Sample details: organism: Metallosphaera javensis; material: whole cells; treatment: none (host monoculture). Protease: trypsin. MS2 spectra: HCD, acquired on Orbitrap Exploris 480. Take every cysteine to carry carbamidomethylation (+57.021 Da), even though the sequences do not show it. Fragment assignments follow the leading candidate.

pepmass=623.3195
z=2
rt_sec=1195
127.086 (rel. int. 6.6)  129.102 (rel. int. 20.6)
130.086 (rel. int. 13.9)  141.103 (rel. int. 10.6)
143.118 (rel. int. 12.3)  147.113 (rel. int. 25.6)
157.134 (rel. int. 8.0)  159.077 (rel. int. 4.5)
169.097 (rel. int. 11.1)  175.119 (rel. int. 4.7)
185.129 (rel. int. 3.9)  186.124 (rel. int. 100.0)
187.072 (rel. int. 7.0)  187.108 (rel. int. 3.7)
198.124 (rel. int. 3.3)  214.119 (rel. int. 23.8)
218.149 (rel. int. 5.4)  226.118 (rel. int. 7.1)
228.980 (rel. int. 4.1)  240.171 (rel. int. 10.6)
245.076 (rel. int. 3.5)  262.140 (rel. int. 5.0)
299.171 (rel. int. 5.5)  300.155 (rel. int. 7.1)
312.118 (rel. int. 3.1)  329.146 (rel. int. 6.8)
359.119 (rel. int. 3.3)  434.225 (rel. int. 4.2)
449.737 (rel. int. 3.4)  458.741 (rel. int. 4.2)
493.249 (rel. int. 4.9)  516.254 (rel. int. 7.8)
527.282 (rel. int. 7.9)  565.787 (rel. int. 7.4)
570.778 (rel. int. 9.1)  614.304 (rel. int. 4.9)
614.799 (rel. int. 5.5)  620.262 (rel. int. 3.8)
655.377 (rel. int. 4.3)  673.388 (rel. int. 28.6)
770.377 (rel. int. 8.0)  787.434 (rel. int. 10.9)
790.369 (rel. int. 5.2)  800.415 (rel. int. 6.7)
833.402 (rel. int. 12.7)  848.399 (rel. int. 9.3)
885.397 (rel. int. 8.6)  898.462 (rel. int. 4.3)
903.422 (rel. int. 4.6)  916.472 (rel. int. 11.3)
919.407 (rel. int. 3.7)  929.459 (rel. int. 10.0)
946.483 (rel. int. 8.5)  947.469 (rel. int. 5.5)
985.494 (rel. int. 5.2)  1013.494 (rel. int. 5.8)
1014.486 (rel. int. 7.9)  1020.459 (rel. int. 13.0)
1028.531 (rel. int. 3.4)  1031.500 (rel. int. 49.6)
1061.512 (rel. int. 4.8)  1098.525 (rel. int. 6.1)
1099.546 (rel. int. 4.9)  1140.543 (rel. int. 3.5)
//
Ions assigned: 147.11 = y1 +K, 833.40 = y7, 946.48 = y8 +I, 187.07 = b2 +GE, 300.16 = b3 +I, 527.28 = b5 +IN, 129.10 = y1-H2O, 130.09 = y1-NH3, 929.46 = y8-NH3, 159.08 = a2
Potential peptides:
- GEIINEEDAKK (secure, 99%)
Calculated mass: 1244.6248 Da
Error: -0.3 ppm
Bonds covered: 5 of 10
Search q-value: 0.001
Termini: one end was not made by the enzyme
Order taken from the database: G1-E2, E6-K10